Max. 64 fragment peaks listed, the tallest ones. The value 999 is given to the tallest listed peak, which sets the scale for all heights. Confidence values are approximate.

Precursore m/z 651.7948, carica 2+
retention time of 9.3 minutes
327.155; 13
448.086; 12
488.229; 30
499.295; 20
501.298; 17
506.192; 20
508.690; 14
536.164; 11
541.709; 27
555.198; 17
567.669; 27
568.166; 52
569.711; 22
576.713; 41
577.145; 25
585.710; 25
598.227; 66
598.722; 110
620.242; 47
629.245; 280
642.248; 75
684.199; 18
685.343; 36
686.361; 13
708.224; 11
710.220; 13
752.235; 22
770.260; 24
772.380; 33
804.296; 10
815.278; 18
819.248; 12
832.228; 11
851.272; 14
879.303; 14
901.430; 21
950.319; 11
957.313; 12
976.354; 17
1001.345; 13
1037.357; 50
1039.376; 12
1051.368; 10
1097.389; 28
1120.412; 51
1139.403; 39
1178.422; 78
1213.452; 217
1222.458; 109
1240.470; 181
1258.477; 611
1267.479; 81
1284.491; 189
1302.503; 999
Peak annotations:
y4	499.295
y7 +SGE	772.380
y8 +E	901.430
b8	804.296
Possible identities: {"ESNAESGEPINR": 0.90}
Mods: none
Chemical formula: C51H83N17O23
Theoretical neutral mass: 1301.5848 Da
Error: -7.5 ppm
Protein: Importin subunit alpha (PDIGIT_LOCUS14396, A0A9W4UVN4)
Location: 457-468
Taxon: Periconia digitata
Measured neutral mass: 1301.575 Da
Residues whose order the peaks leave open: E1-A4, S6-E8, P9-R12

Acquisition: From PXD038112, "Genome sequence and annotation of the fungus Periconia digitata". Taxon: Periconia digitata. Recorded for this sample: strain: Y3 (CNCM I-4278); material: mycelium. The protein sample was treated with trypsin for digestion. Instrument | timsTOF Pro.